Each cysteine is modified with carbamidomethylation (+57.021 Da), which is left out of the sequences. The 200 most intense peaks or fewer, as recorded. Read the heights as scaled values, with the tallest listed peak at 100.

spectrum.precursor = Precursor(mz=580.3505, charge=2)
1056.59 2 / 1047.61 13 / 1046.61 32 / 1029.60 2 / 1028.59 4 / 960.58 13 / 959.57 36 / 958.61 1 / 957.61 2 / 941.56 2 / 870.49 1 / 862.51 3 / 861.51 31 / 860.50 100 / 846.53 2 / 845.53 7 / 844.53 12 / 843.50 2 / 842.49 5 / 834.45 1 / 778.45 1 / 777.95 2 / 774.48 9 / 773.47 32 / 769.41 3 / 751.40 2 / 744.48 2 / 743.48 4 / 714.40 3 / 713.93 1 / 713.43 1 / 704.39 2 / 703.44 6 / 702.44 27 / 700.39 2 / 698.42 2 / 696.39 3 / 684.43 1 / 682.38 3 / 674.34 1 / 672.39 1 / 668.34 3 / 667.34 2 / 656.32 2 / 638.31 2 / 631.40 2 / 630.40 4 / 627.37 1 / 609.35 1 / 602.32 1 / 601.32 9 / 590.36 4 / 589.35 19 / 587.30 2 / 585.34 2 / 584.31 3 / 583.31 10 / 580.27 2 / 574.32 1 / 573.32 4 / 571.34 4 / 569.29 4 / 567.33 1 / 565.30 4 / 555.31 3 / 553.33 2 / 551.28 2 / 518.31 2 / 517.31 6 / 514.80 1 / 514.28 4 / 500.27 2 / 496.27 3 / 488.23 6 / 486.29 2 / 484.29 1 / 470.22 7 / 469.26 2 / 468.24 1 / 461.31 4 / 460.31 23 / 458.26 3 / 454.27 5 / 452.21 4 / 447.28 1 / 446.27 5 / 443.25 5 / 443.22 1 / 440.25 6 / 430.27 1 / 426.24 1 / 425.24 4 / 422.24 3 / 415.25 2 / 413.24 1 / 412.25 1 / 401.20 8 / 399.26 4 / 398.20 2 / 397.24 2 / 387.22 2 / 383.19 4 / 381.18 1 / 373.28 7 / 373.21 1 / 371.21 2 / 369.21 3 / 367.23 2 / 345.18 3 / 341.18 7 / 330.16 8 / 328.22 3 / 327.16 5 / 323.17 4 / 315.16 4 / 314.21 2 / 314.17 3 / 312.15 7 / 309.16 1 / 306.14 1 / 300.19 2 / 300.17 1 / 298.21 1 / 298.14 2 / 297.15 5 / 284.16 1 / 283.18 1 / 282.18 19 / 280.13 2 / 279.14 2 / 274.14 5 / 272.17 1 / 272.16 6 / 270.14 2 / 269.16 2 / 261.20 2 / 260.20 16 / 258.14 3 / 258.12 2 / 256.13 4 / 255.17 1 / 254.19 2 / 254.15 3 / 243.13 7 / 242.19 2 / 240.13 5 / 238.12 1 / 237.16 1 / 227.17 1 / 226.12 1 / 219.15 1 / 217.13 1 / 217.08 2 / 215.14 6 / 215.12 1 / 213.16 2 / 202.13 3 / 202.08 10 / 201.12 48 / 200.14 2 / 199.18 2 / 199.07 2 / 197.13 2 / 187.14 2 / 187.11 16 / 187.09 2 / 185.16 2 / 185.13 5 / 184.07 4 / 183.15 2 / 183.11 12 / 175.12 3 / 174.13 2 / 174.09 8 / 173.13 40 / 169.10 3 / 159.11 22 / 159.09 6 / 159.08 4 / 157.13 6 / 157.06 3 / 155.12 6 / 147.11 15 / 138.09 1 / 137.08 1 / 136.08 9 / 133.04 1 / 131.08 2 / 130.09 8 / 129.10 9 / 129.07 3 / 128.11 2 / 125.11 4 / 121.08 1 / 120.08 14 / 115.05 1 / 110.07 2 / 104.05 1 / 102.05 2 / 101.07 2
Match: LSVSALESLLK
Probability correct: 99%
Modifications: none
Calculated mass: 1158.6860 Da
Protein: Protein diaphanous homolog 2-like isoform X1 (LOC116294643, A0A6P8HZV1)
Location: 729-739
Peak assignments: 147.11 [y1 +K] | 260.20 [y2 +L] | 373.28 [y3 +L] | 460.31 [y4 +S] | 589.35 [y5 +E] | 702.44 [y6 +L] | 773.47 [y7 +A] | 860.50 [y8 +S] | 959.57 [y9 +V] | 1046.61 [y10 +S] | 201.12 [b2 +LS] | 300.19 [b3 +V] | 387.22 [b4 +S] | 458.26 [b5 +A] | 571.34 [b6 +L] | 700.39 [b7 +E] | 129.10 [y1-H2O] | 130.09 [y1-NH3] | 242.19 [y2-H2O] | 684.43 [y6-H2O] | 842.49 [y8-H2O] | 422.24 [y8-NH3²⁺] | 941.56 [y9-H2O] | 1028.59 [y10-H2O] | 514.80 [y10-H2O²⁺] | 183.11 [b2-H2O] | 282.18 [b3-H2O] | 369.21 [b4-H2O] | 440.25 [b5-H2O] | 553.33 [b6-H2O] | 682.38 [b7-H2O] | 769.41 [b8-H2O] | 173.13 [a2] | 430.27 [a5] | 672.39 [a7] | 131.08 [int SA-CO] | 157.13 [int AL-CO] | 159.08 [int SA] | 159.11 [int SV-CO] | 169.10 [int SV-H2O] | 185.13 [int AL] | 187.11 [int SV] | 199.07 [int ES-H2O] | 199.18 [int LL-CO] | 215.14 [int LE-CO] | 217.08 [int ES] | 227.17 [int LL] | 240.13 [int VSA-H2O] | 243.13 [int LE] | 254.15 [int SAL-H2O] | 256.13 [int SVS-H2O] | 258.14 [int VSA] | 272.16 [int SAL] | 274.14 [int SVS] | 312.15 [int LES-H2O] | 314.17 [int ALE] | 314.21 [int SLL] | 330.16 [int LES] | 345.18 [int SVSA] | 401.20 [int SALE] | 443.25 [int LESL] | 102.05 [Imm-E] | 174.13 [a2 13C] | 202.13 [b2 13C] | 261.20 [y2 13C] | 283.18 [b3-H2O 13C] | 461.31 [y4 13C] | 590.36 [y5 13C] | 703.44 [y6 13C] | 774.48 [y7 13C] | 843.50 [y8-H2O 13C] | 861.51 [y8 13C] | 862.51 [y8 13C2] | 960.58 [y9 13C] | 1029.60 [y10-H2O 13C] | 1047.61 [y10 13C]

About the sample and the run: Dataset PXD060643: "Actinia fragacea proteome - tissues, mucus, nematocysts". Species sampled: Actinia fragacea. Experimental condition: material: nematocysts; extract: SDT buffer protein extract, trypsin digest. The protease used was trypsin. Data were collected on Q Exactive HF.